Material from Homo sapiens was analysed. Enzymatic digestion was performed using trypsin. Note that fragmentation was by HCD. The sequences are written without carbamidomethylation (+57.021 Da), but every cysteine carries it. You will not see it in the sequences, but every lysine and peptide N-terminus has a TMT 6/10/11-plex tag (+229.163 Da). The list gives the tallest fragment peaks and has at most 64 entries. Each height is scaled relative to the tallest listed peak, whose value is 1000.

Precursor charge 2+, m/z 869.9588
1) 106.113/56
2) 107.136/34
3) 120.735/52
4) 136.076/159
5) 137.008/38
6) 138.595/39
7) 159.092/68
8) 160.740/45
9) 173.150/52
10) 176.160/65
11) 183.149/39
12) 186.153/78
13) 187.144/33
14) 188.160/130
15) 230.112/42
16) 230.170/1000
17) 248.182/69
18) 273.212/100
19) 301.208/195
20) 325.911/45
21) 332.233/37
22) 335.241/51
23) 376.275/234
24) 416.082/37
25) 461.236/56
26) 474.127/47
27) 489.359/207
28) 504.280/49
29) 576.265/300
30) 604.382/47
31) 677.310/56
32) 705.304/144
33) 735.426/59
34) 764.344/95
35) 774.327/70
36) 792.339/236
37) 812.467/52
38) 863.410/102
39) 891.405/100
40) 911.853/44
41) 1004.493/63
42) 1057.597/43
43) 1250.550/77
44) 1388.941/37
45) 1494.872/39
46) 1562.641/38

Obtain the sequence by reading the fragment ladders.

The precursor appears at m/z 869.9588 with charge 2+; its neutral mass is 1737.903 Da.

The y ions, taken from the C-terminus, build up from water plus a proton (19.018):
y1 376.275: +357.257 = K(+229.16)
y2 489.359: +113.084 = L/I
y3 604.382: +115.023 = D
y4 735.426: +131.044 = M
The whole peptide (MH+) lies 1003.48 above the last y ion, matching residues left unassigned

Starting from a proton (1.007), the b series reads from the N-terminus:
b1 301.208: +300.201 = A with the terminal +229.16
b2 461.236: +160.028 = C(+57.02)
b3 576.265: +115.029 = D
b4 705.304: +129.039 = E
b5 792.339: +87.035 = S
b6 891.405: +99.066 = V
b7 1004.493: +113.088 = L/I
b9 1250.550: +246.057 = perhaps D + M (order unknown)
Spacing between the final b ion and MH+ minus water: 470.35 = perhaps K(+229.16) + L/I (order unknown)

We match the spectrum to ACDESVLMDLK, calculated mass 1737.905 Da. The ladders do not distinguish L from I.

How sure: 99%
Labelled peaks:
230.170,tag ion
273.212,a1
301.208,b1
376.275,y1
461.236,b2
489.359,y2
576.265,b3
604.382,y3
677.310,a4
705.304,b4
735.426,y4
764.344,a5
774.327,b5-H2O
792.339,b5
863.410,a6
891.405,b6
1004.493,b7
1250.550,b9